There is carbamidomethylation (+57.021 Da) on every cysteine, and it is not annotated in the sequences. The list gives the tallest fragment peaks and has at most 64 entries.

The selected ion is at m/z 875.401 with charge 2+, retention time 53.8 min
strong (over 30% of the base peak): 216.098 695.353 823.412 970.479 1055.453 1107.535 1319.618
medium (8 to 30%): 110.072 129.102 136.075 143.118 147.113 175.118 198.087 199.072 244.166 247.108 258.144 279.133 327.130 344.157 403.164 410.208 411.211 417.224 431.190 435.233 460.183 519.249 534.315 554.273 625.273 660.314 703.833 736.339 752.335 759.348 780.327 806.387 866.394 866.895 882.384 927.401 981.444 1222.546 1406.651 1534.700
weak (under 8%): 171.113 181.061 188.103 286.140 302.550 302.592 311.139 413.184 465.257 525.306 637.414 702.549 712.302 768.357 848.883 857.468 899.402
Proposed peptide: SQQSPDHFQPYRPY 99%
Modified residues: none
Chemical formula: C79H108N22O24
Share of listed intensity explained: 71%
Backbone bonds with an ion: 9 of 13
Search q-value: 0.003
Organism: Tenebrio molitor
Neutral mass: 1748.787 Da
Cleavage: one end was not made by the enzyme
Residues whose order the peaks leave open: S1-Q2, P5-D6, P10-Y11, P13-Y14
Identified fragments:
ion	m/z
immonium H	110.072
immonium Y	136.075
a2+	188.103
b2-H2O+	198.087
b2-NH3+	199.072
b2+	216.098
y2+	279.133
b3-NH3+	327.130
b3+	344.157
b4-H2O+	413.184
y3-H2O+	417.224
b4+	431.190
y3+	435.233
y8++	554.273
int. PDHFQ	625.273
y10++	660.314
y5+	695.353
y11++	703.833
b12++	736.339
a7+	752.335
y12-NH3++	759.348
b7+	780.327
y6-NH3+	806.387
y6+	823.412
precursor-H2O++	866.394
precursor-NH3++	866.895
a8+	899.402
b8+	927.401
y7+	970.479
b9+	1055.453
y8+	1107.535
y10+	1319.618
y11+	1406.651
y12+	1534.700

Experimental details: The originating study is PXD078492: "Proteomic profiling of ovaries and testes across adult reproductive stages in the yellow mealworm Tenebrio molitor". The material is from Tenebrio molitor. Sample details: material: ovary; time: 1 days post-eclosion. Enzyme used for proteolysis: trypsin. The fragmentation method was HCD, and the measurements were made on Q Exactive HF.